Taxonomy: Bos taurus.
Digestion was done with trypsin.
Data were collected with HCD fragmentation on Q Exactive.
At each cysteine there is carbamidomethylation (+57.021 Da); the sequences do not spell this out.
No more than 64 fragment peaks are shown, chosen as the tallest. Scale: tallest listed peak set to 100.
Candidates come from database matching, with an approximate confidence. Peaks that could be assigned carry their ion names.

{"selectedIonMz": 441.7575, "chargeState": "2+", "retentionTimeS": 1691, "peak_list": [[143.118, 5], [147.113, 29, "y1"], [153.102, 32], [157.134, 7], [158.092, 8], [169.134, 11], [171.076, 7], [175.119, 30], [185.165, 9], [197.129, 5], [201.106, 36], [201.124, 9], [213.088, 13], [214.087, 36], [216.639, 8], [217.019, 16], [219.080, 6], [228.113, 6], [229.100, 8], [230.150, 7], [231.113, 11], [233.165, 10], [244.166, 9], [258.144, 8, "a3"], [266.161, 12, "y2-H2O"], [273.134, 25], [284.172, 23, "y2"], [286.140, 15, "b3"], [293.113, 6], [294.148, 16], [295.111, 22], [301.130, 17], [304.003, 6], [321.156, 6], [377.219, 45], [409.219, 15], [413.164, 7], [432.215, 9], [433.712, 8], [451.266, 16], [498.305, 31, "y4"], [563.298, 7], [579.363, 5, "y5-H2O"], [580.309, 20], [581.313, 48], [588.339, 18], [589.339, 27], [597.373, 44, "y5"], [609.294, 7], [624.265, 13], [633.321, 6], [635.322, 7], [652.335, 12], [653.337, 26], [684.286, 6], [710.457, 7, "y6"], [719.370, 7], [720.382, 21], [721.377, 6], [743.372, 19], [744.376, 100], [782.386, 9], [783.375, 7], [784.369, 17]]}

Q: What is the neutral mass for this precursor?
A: The value is 881.500 Da, the product of (m/z − 1.00728) and 2.

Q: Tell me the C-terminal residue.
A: K = lysine.

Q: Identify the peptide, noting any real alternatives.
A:
1. GDIVTIHK: 99%

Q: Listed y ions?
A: y1, y2, y4, y5 and y6.

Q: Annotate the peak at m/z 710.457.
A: It is y6 at m/z 710.457: the last 6 residues (IVTIHK), charge 1+.